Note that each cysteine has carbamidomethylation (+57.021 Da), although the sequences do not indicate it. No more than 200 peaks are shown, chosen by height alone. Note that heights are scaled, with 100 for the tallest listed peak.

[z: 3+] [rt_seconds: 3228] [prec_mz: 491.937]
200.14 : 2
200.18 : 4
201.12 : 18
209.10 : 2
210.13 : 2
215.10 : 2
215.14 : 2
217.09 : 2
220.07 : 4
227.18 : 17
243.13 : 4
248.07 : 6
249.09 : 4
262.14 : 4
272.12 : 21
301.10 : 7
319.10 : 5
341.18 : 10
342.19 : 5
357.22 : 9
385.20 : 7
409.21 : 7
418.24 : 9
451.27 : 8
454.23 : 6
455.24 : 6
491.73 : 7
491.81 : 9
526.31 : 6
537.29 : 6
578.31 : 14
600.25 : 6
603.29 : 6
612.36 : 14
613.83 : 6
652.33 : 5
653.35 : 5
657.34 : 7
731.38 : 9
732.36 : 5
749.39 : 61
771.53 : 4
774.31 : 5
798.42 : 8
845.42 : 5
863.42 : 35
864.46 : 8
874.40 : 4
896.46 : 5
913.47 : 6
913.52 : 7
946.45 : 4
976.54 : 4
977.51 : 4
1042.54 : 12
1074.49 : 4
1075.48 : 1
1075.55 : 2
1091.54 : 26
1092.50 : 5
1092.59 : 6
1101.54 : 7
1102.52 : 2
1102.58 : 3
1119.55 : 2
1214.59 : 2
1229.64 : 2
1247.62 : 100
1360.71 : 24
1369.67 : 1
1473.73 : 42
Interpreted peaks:
262.14: y2
409.21: y3
537.29: y4
652.33: y5
749.39: y6
863.42: y7
1091.54: y9
1247.62: y11
1360.71: y12
227.18: b2
731.38: y6-H2O
732.36: y6-NH3
845.42: y7-H2O
1074.49: y9-NH3
1229.64: y11-H2O
215.10: int VD
272.12: int GVD
341.18: int PDK
Best candidate: IIGVDINPDKFDK (firm)
Chemical formula: C67H108N16O21
Bonds covered: 9 of 12

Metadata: Derived from Oncorhynchus mykiss. The protease used was trypsin. Instrument = TripleTOF 5600.